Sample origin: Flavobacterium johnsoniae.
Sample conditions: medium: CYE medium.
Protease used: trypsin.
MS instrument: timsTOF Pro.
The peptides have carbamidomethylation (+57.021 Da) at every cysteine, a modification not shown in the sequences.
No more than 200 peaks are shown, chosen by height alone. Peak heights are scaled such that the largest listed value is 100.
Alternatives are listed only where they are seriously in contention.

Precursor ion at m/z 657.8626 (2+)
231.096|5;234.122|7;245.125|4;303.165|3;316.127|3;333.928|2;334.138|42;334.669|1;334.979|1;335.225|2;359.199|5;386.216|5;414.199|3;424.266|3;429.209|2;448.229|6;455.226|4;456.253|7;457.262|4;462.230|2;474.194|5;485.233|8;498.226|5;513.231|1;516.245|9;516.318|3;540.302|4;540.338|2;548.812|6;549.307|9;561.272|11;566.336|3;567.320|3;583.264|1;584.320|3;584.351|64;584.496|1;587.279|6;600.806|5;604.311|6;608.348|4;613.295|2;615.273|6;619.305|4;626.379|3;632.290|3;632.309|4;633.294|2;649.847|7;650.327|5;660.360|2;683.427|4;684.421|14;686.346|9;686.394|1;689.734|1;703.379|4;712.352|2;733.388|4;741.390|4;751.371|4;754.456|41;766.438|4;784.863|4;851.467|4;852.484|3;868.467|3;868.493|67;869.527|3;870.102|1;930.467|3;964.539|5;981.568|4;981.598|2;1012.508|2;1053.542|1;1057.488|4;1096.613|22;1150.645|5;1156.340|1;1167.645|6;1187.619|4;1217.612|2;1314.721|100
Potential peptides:
- FADLNAVPRPSK (99%)
Mass error: +1.1 ppm; Intensity explained: 65%; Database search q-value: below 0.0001
What each peak is: 316.127 (b3-18), 334.138 (b3), 414.199 (ADLN internal), 424.266 (AVPR internal), 429.209 (b4-18), 540.302 (y10-17^2), 548.812 (y10^2), 561.272 (b5), 566.336 (y5-18), 567.320 (y5-17), 584.320 (y11^2), 584.351 (y5), 604.311 (a6), 615.273 (b6-17), 632.309 (b6), 683.427 (y6), 754.456 (y7), 851.467 (y8-17), 868.493 (y8), 964.539 (y9-17), 981.598 (y9), 1096.613 (y10), 1150.645 (y11-17), 1167.645 (y11), 1314.721 (precursor)